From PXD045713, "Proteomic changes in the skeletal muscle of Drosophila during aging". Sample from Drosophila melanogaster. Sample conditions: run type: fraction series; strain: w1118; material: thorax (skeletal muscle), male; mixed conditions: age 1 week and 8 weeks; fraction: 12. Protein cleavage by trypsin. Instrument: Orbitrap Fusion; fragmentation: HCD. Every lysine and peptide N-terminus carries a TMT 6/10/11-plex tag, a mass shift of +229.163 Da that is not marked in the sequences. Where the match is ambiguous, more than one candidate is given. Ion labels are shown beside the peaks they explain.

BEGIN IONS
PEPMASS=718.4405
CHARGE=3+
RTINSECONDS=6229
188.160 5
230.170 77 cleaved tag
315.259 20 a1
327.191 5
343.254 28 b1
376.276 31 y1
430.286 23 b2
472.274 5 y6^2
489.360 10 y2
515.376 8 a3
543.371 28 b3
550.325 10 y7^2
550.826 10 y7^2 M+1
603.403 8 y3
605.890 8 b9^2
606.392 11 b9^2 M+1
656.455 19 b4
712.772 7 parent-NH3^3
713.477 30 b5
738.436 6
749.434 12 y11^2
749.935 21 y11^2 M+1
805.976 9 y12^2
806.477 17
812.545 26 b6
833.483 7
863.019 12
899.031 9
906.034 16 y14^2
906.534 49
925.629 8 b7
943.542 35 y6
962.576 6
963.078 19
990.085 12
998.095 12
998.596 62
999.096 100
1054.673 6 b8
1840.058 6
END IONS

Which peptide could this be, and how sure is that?
LSLIGVIERPENNLK
Assignment confidence: very strong, 99%

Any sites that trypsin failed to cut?
None.

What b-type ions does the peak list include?
b1, b2, b3, b4, b5, b6, b7, b8 and b9.

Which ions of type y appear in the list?
y1, y2, y3, y6, y7, y11, y12 and y14.

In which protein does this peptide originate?
Tiggrin (Tig, Q9VMD9), residues 1500 to 1514.